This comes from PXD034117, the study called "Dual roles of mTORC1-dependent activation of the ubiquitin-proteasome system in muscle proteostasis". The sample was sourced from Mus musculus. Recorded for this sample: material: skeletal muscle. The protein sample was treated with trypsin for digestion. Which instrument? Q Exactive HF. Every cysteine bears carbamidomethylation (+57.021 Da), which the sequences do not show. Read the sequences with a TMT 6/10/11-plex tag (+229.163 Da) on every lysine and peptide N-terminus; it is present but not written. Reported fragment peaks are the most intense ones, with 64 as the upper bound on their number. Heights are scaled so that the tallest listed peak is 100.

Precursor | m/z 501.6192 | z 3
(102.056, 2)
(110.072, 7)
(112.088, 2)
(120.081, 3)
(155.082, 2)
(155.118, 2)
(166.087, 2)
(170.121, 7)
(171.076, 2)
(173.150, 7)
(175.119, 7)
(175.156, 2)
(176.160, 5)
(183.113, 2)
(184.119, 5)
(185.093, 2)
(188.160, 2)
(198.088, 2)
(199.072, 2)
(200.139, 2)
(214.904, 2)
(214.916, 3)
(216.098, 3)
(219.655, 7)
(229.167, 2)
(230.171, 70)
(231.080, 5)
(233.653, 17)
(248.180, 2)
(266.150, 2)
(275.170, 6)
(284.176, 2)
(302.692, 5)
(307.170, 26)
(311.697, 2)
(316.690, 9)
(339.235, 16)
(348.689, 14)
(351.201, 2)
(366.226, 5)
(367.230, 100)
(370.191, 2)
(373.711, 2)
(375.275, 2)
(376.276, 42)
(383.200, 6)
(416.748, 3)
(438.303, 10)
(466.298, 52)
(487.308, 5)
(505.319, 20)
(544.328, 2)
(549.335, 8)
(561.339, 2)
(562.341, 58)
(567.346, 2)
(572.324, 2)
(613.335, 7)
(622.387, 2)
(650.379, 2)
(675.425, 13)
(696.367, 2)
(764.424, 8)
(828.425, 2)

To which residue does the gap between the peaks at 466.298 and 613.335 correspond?
Here the gap is 147.037, a match for methionine (M) with oxidation with its residue mass of 147.035.

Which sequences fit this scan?
HVM[+15.9949]TNLGEK [confident, 99%]

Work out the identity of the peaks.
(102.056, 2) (E immonium)
(110.072, 7) (H immonium)
(112.088, 2) (?)
(120.081, 3) (?)
(155.082, 2) (?)
(155.118, 2) (?)
(166.087, 2) (?)
(170.121, 7) (?)
(171.076, 2) (?)
(173.150, 7) (?)
(175.119, 7) (?)
(175.156, 2) (?)
(176.160, 5) (?)
(183.113, 2) (?)
(184.119, 5) (b1²⁺)
(185.093, 2) (?)
(188.160, 2) (?)
(198.088, 2) (internal-TN-H2O)
(199.072, 2) (?)
(200.139, 2) (?)
(214.904, 2) (?)
(214.916, 3) (?)
(216.098, 3) (internal-TN)
(219.655, 7) (?)
(229.167, 2) (?)
(230.171, 70) (whole tag)
(231.080, 5) (?)
(233.653, 17) (b2²⁺)
(248.180, 2) (?)
(266.150, 2) (?)
(275.170, 6) (?)
(284.176, 2) (?)
(302.692, 5) (?)
(307.170, 26) (b3²⁺)
(311.697, 2) (?)
(316.690, 9) (?)
(339.235, 16) (a1)
(348.689, 14) (b4-H2O²⁺)
(351.201, 2) (?)
(366.226, 5) (?)
(367.230, 100) (b1)
(370.191, 2) (?)
(373.711, 2) (?)
(375.275, 2) (?)
(376.276, 42) (y1)
(383.200, 6) (?)
(416.748, 3) (?)
(438.303, 10) (a2)
(466.298, 52) (b2)
(487.308, 5) (y2-H2O)
(505.319, 20) (y2)
(544.328, 2) (y3-H2O)
(549.335, 8) (b3-CH4SO)
(561.339, 2) (?)
(562.341, 58) (y3)
(567.346, 2) (?)
(572.324, 2) (?)
(613.335, 7) (b3)
(622.387, 2) (?)
(650.379, 2) (b4-CH4SO)
(675.425, 13) (y4)
(696.367, 2) (b4-H2O)
(764.424, 8) (b5-CH4SO)
(828.425, 2) (b5)

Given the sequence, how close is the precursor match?
The deviation from the calculated m/z of 501.6182 is +1.9 ppm.

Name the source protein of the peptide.
Calmodulin-1 (Calm1, P0DP26), residues 108 to 116; number of other genes with the same peptide: 2.